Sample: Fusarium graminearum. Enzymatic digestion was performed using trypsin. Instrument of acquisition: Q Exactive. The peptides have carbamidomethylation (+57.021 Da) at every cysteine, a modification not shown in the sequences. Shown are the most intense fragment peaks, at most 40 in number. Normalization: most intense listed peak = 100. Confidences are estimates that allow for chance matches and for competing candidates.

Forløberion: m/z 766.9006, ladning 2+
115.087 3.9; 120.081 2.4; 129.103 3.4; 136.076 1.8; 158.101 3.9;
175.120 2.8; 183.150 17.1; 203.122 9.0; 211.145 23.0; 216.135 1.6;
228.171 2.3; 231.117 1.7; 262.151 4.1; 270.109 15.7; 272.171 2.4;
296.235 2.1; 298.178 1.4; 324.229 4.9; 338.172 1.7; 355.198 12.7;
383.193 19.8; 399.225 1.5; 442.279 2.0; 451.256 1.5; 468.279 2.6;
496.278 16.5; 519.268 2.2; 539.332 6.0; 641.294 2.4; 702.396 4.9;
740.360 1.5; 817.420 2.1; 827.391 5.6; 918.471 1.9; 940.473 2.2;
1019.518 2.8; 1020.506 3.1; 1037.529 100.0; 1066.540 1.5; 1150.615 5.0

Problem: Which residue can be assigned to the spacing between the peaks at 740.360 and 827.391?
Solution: A difference of 87.031 is observed; it matches serine (S), residue mass 87.032.

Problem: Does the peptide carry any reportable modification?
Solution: No, none.

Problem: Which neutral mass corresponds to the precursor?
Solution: 1531.787 Da, calculated as (m/z − 1.00728) × 2.

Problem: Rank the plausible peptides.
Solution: GDPLIPISVSYESR 99%

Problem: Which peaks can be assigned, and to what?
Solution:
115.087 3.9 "n/a"; 120.081 2.4 "n/a"; 129.103 3.4 "n/a"; 136.076 1.8 "imm Y"; 158.101 3.9 "n/a";
175.120 2.8 "y1"; 183.150 17.1 "internal PL-CO"; 203.122 9.0 "n/a"; 211.145 23.0 "internal PL"; 216.135 1.6 "n/a";
228.171 2.3 "n/a"; 231.117 1.7 "n/a"; 262.151 4.1 "y2"; 270.109 15.7 "b3"; 272.171 2.4 "n/a";
296.235 2.1 "n/a"; 298.178 1.4 "internal PIS"; 324.229 4.9 "internal PLI"; 338.172 1.7 "n/a"; 355.198 12.7 "a4";
383.193 19.8 "b4"; 399.225 1.5 "n/a"; 442.279 2.0 "n/a"; 451.256 1.5 "n/a"; 468.279 2.6 "n/a";
496.278 16.5 "b5"; 519.268 2.2 "y9²⁺"; 539.332 6.0 "n/a"; 641.294 2.4 "y5"; 702.396 4.9 "n/a";
740.360 1.5 "y6"; 817.420 2.1 "n/a"; 827.391 5.6 "y7"; 918.471 1.9 "n/a"; 940.473 2.2 "y8";
1019.518 2.8 "y9-H2O"; 1020.506 3.1 "y9-NH3"; 1037.529 100.0 "y9"; 1066.540 1.5 "n/a"; 1150.615 5.0 "y10"
Likely co-fragmented peptide: MVPSKPMCVEAFTDYPPLGR (3+, m/z 765.70): 231.117 (b2) | 442.279 (y4) | 539.332 (y5) | 702.396 (y6) | 817.420 (y7) | 918.471 (y8)